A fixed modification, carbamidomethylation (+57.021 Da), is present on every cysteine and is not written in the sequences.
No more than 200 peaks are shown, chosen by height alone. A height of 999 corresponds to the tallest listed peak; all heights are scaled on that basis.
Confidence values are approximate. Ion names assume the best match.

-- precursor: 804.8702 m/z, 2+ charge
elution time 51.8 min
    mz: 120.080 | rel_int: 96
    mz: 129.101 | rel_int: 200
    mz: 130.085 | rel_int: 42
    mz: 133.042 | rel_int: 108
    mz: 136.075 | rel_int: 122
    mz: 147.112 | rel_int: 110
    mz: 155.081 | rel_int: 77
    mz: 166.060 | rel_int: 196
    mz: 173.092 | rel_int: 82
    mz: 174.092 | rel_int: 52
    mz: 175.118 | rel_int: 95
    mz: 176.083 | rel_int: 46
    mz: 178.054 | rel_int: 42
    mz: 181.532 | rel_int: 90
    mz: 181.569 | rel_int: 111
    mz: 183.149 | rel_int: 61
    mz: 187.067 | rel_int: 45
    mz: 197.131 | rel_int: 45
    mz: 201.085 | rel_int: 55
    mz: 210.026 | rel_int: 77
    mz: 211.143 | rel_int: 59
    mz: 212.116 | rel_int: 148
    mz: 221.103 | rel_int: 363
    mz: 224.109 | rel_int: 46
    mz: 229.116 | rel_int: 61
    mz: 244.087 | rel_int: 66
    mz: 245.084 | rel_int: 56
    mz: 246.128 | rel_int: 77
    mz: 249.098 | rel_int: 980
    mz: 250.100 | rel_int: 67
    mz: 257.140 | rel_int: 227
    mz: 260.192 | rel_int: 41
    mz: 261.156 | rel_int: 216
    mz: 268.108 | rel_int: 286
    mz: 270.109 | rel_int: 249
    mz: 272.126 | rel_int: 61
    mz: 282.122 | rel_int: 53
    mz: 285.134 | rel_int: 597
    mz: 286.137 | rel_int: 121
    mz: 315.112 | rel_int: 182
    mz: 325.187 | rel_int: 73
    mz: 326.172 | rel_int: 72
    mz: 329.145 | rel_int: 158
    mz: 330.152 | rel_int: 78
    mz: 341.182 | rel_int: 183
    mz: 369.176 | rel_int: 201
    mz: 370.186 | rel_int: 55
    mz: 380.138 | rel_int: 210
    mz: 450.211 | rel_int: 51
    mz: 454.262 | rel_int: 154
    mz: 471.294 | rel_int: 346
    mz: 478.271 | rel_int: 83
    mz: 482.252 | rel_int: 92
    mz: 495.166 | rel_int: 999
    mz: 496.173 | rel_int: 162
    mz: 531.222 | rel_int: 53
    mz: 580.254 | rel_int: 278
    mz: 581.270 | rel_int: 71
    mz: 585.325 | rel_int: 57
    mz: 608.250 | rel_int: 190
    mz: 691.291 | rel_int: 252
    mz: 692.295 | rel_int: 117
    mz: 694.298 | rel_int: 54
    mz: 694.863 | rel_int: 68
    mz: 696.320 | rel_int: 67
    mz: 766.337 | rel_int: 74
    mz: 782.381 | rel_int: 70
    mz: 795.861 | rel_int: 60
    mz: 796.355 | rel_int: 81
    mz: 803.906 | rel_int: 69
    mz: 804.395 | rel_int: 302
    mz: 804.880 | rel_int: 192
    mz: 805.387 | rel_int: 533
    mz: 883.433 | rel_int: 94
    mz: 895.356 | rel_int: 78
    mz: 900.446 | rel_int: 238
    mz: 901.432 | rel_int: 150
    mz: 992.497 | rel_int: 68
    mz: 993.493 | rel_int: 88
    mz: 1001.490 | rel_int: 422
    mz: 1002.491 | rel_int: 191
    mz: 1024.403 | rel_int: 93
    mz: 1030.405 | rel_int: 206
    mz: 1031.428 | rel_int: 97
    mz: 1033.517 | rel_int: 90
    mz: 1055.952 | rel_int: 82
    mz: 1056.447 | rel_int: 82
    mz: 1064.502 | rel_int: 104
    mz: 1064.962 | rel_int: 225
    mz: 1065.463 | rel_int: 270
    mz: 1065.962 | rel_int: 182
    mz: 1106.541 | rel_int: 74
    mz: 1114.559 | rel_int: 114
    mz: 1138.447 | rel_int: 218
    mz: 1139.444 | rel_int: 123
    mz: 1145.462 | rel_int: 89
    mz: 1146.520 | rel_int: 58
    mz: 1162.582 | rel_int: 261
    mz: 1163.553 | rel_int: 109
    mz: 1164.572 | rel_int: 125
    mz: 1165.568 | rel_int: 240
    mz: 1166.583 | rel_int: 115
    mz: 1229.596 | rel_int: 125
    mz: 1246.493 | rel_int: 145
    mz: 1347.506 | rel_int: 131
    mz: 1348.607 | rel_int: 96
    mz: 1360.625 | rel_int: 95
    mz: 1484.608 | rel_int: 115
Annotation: 147.112 [y1 +K], 261.156 [y2 +N], 471.294 [y4 +PL], 585.325 [y5 +N], 900.446 [y8 +GEE], 1001.490 [y9 +T], 1114.559 [y10 +I], 1229.596 [y11 +D], 1360.625 [y12 +M], 249.098 [b2 +(pyro)-QH], 380.138 [b3 +M], 495.166 [b4 +D], 608.250 [b5 +I], 895.356 [b8 +TGE], 1024.403 [b9 +E], 1138.447 [b10 +N], 129.101 [y1-H2O], 130.085 [y1-NH3], 454.262 [y4-NH3], 691.291 [b6-H2O], 221.103 [a2], 580.254 [a5], 795.861 [precursor-H2O(2+)], 796.355 [precursor-NH3(2+)], 183.149 [internal PL-CO], 211.143 [internal PL], 229.116 [internal DI], 325.187 [internal NPL], 250.100 [b2 13C], 496.173 [b4 13C], 692.295 [b6-H2O 13C], 1002.491 [y9 13C], 1139.444 [b10 13C]
Peptide: (pyro)-QHMDITGEENPLNK
Assignment confidence: 0.99
Chemical formula: C67H105N19O25S; Precursor error: +0.5 ppm; Bonds covered: 10 of 13; Taxon: Homo sapiens

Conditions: The sample originates from Homo sapiens. Protein digestion was performed with trypsin. The instrument was Orbitrap Eclipse, and the fragmentation method was HCD.